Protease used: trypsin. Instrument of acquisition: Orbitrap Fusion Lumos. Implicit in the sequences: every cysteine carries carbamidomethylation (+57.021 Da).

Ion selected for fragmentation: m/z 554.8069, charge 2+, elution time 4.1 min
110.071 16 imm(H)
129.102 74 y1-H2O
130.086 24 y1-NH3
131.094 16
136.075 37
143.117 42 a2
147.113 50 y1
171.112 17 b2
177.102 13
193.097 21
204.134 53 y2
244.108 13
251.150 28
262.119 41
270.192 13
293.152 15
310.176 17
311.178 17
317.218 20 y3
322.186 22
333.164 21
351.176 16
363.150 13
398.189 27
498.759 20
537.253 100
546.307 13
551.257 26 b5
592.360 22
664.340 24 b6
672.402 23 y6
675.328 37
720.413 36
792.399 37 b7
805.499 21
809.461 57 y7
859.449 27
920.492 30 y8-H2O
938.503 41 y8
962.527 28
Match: AVEHNIQIGK - almost certain
Calculated mass: 1107.6037 Da
Mass error: -4.0 ppm